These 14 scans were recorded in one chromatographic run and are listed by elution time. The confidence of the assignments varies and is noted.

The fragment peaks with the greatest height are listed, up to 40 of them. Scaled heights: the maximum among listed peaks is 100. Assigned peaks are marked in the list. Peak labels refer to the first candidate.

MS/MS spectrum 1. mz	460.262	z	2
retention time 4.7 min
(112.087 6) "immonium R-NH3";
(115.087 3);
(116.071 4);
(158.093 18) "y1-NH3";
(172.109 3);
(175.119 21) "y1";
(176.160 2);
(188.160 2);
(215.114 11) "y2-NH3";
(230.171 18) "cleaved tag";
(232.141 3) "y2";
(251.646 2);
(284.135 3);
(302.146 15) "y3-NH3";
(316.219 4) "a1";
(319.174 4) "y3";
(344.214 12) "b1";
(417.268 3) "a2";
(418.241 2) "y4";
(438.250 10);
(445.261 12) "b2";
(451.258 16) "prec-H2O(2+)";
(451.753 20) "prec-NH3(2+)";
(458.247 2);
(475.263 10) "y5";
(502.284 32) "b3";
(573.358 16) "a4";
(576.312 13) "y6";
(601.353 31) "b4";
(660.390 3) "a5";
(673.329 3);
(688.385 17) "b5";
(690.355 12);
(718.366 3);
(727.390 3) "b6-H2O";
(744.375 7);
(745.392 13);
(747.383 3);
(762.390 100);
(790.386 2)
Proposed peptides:
- [TMT6plex]-NTGVSGR	near certain, 99%

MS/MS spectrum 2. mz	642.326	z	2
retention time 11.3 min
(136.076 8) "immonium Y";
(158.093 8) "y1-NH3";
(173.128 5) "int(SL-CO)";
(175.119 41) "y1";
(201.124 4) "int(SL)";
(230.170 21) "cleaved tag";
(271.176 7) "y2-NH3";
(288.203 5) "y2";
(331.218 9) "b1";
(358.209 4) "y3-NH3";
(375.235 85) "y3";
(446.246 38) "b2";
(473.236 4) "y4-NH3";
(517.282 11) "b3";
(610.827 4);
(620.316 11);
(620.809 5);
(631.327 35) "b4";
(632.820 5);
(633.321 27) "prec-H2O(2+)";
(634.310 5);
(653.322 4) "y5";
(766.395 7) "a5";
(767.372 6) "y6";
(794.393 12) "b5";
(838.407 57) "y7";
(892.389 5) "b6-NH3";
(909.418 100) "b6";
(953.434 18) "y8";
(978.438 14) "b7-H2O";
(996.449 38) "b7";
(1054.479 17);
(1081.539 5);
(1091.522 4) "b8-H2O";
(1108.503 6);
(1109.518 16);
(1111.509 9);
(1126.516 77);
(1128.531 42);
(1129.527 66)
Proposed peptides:
- [TMT6plex]-TDANYDSLR	near certain, 99%

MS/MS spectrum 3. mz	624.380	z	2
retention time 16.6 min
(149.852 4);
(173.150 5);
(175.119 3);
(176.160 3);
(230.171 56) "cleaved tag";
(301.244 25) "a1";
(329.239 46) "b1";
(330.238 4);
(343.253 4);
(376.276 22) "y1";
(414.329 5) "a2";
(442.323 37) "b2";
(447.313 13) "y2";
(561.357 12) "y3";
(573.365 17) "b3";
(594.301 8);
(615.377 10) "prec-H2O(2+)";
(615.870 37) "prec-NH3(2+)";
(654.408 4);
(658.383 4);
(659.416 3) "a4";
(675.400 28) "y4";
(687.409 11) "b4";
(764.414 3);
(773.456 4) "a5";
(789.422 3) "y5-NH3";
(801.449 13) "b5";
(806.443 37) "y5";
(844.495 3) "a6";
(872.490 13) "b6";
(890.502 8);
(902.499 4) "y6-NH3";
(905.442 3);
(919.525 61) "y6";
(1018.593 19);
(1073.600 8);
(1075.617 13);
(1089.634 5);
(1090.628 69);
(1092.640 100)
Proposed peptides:
- [TMT6plex]-VLMNNAK[TMT6plex]	near certain, 99%

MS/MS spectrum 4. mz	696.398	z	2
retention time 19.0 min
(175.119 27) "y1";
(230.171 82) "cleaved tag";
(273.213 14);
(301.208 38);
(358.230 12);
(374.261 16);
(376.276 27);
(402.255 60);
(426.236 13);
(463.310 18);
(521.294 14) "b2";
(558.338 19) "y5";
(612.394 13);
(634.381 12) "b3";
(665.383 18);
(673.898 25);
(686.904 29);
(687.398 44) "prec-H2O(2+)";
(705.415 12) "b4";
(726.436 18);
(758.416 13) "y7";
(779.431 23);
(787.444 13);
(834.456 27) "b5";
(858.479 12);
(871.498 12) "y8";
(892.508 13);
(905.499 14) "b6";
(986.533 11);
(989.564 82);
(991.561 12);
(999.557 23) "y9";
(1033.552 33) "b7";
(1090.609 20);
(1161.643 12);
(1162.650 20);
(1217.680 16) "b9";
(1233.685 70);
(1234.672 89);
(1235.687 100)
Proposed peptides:
- [TMT6plex]-YQLAEAQIAR	near certain, 99%

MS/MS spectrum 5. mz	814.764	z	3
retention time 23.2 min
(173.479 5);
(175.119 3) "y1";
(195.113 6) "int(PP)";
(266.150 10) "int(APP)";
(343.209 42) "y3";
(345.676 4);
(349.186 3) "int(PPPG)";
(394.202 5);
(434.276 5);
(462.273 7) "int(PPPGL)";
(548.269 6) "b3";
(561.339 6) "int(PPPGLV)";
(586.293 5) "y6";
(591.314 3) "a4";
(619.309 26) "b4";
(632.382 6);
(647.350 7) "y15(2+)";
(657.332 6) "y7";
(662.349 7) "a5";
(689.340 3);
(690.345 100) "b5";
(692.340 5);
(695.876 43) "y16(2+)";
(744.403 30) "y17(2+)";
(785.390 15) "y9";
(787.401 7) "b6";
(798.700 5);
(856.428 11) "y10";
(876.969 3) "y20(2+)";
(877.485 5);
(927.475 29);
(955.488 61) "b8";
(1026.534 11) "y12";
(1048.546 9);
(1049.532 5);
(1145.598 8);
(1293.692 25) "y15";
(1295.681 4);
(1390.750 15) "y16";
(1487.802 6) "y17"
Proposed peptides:
- [TMT6plex]-SC[Carbamidomethyl]AAAPPAPPPGLVAAGAAGADPAR	near certain, 99%

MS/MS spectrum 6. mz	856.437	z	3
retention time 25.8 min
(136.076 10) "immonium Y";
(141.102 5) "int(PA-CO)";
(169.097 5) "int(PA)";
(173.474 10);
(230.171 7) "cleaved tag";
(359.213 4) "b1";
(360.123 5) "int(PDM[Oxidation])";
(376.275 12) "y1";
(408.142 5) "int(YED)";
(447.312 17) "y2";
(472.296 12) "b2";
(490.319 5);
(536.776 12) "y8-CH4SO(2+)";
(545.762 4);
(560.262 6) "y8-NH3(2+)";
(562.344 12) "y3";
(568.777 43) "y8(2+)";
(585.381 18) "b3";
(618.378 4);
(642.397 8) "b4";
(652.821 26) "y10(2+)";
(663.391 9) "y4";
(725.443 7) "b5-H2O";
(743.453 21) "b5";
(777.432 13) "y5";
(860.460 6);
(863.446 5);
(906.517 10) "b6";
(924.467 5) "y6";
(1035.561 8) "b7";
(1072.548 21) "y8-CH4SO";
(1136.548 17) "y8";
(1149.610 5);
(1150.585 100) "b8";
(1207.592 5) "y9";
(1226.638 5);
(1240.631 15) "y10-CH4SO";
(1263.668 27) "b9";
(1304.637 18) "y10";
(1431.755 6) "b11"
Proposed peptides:
- [TMT6plex]-EIIGTYEDIPAPDM[Oxidation]NTDAK[TMT6plex]	near certain, 99%

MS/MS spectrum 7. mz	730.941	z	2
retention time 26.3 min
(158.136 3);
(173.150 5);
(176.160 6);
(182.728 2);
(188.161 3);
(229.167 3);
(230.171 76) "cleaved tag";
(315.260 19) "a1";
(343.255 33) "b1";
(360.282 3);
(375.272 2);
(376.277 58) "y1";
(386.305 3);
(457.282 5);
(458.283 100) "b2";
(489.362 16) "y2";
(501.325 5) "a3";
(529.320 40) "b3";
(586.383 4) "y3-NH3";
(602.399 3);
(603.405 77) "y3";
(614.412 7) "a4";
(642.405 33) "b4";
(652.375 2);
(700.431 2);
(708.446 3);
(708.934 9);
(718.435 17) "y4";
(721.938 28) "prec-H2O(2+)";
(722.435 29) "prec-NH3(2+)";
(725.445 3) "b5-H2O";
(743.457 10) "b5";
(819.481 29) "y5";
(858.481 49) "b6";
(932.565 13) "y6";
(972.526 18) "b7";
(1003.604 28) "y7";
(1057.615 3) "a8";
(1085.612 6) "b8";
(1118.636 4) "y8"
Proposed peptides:
- [TMT6plex]-LDALTDNIK[TMT6plex]	near certain, 99%

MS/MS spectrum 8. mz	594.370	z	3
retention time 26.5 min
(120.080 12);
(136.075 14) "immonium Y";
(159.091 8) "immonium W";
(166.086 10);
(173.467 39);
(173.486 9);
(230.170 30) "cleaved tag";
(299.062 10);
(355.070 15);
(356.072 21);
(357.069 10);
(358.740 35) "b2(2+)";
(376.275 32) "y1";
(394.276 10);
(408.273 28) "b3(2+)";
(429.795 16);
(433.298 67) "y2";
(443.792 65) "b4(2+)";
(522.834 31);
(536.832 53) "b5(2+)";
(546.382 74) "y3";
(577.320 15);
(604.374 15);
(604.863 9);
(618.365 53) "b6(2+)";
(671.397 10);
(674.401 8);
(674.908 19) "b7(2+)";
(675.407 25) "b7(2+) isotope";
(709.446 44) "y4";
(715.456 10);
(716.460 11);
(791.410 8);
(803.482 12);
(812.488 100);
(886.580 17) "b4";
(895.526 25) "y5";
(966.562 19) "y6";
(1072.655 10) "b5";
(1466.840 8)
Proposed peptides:
- [TMT6plex]-K[TMT6plex]EVAWYLGK[TMT6plex]	near certain, 99%

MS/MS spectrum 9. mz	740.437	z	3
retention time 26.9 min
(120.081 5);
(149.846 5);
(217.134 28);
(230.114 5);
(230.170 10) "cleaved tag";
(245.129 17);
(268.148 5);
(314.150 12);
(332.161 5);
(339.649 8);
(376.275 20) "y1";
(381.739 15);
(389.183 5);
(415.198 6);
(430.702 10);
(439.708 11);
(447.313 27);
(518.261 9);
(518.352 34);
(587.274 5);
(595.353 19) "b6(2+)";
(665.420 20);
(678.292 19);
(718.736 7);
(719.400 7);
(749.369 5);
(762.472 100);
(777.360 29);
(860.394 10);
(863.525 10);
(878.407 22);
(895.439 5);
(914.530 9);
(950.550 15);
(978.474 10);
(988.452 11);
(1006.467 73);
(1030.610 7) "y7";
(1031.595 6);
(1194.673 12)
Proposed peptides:
- [TMT6plex]-LK[TMT6plex]NYPDPTEVLDK[TMT6plex]	toss-up, 60%
- something else	toss-up, 40%

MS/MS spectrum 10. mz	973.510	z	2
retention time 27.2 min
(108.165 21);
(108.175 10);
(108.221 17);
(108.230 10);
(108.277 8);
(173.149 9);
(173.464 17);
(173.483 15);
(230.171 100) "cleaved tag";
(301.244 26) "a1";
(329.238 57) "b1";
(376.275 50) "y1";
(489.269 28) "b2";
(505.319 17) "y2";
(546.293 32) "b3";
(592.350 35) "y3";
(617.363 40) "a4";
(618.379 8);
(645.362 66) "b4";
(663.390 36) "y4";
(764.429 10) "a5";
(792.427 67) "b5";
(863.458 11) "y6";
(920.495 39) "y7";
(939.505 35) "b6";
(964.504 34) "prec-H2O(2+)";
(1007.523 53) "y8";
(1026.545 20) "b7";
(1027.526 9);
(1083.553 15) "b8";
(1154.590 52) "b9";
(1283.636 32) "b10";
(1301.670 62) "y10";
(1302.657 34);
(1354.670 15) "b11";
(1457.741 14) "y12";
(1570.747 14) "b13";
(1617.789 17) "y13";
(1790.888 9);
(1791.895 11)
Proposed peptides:
- [TMT6plex]-VC[Carbamidomethyl]GVFFSGAEASEK[TMT6plex]	near certain, 99%

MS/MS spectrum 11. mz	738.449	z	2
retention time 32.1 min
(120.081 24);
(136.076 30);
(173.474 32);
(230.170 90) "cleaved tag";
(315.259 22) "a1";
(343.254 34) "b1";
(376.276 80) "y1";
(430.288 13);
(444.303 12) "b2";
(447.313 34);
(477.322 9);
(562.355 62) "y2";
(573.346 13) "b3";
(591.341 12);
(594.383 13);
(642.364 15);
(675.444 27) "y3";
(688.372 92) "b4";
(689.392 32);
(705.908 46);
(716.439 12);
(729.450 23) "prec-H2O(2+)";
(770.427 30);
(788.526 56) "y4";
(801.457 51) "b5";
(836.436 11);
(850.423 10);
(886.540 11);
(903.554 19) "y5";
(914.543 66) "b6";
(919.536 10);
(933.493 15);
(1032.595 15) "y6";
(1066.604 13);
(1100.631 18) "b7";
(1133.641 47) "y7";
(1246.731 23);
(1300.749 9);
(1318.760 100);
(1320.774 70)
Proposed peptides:
- [TMT6plex]-LTEDLIWK[TMT6plex]	near certain, 99%

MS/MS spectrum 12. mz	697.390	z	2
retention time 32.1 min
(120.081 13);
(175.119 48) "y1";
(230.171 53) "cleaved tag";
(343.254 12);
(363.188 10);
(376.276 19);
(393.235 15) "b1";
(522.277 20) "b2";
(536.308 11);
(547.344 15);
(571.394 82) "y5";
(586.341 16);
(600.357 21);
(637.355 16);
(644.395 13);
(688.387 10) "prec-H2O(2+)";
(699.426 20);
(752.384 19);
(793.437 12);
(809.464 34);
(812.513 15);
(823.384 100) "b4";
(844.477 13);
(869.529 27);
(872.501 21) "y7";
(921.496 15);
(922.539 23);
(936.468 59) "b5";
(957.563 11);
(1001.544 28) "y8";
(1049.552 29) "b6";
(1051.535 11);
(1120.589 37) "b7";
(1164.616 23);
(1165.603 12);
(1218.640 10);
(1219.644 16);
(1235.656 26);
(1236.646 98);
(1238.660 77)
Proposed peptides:
- [TMT6plex]-YEWDLLAVR	near certain, 99%

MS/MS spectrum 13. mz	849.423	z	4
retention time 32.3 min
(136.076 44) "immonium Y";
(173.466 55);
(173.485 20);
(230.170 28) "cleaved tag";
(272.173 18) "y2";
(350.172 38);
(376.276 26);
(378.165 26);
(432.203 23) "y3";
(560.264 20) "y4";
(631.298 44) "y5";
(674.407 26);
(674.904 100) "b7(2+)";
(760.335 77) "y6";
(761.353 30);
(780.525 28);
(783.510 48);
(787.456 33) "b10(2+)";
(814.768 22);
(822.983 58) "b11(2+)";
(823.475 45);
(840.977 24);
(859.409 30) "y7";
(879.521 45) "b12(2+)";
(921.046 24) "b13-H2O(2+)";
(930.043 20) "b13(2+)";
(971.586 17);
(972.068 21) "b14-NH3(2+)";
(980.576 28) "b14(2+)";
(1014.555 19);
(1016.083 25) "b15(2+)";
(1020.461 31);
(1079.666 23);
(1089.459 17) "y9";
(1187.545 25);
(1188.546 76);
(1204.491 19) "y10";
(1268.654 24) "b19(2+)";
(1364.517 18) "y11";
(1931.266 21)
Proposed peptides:
- [TMT6plex]-LALWDYK[TMT6plex]PGAALTTAC[Carbamidomethyl]DDDVEAQC[Carbamidomethyl]PR	near certain, 99%

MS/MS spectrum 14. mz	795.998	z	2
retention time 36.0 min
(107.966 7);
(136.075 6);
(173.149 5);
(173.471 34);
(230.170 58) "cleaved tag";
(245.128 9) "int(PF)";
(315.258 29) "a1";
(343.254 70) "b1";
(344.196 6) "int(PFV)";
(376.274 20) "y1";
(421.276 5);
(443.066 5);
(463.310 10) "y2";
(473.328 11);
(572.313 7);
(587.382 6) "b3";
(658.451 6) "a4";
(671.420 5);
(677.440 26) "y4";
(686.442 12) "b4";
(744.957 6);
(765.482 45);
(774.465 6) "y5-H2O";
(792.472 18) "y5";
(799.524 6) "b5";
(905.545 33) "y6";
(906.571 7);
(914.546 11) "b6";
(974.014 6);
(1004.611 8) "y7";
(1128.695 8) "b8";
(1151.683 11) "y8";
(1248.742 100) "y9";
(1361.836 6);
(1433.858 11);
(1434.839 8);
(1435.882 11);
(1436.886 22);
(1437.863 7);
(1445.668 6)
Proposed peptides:
- [TMT6plex]-LPFVIDTLSK[TMT6plex]	near certain, 99%

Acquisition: In terms of species, the sample is from Chlamydomonas reinhardtii. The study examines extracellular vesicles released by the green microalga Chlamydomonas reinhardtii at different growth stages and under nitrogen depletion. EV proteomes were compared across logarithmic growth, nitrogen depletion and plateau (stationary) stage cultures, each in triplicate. The sample: material: extracellular vesicles from culture medium. The peptides result from digestion with trypsin. MS instrument: Orbitrap Fusion | fragmentation: HCD.